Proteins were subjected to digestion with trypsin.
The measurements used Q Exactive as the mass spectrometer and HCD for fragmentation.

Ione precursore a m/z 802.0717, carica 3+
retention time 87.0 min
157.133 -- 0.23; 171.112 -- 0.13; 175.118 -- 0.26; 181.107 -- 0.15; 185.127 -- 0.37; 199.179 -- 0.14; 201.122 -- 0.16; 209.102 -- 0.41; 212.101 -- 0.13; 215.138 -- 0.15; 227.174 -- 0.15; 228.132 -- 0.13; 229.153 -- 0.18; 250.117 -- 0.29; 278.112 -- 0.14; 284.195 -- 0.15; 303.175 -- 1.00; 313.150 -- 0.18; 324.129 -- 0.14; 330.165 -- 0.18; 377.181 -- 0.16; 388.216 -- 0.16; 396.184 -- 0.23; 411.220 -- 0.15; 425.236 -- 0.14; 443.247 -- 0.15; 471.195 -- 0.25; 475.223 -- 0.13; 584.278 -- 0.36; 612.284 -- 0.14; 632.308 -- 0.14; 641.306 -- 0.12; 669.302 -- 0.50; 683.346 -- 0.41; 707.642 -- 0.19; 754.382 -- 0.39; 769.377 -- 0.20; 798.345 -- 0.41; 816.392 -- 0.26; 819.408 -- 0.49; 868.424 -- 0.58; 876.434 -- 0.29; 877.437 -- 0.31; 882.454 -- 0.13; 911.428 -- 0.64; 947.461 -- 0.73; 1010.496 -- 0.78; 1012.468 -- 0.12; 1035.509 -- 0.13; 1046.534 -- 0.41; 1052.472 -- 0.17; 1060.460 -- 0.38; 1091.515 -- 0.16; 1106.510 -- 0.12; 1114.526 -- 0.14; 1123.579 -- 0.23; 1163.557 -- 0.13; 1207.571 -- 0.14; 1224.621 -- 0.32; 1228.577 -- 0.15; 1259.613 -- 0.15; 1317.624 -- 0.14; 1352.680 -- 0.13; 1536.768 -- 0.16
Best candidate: HADFLVANPSQTIVIEGHGDQR - 99%
Chemical formula: C104H162N32O34
Calculated monoisotopic mass: 2403.1931 Da
Matched intensity: 56%
Backbone bonds with an ion: 18 of 21
Neutral mass: 2403.193 Da
Ions assigned: VA internal = 171.112, y1 = 175.118, a2 = 181.107, b2 = 209.102, NP internal = 212.101, TI internal = 215.138, LVA internal = 284.195, y2 = 303.175, PSQ internal = 313.150, b3 = 324.129, b4 = 471.195, y4 = 475.223, b5 = 584.278, y5 = 612.284, b12-18^2 = 632.308, b12^2 = 641.306, y6 = 669.302, b6 = 683.346, b7 = 754.382, y7 = 798.345, b8 = 868.424, y8 = 911.428, b9-18 = 947.461, y9 = 1010.496, y10 = 1123.579, y11 = 1224.621, y12 = 1352.680, y14 = 1536.768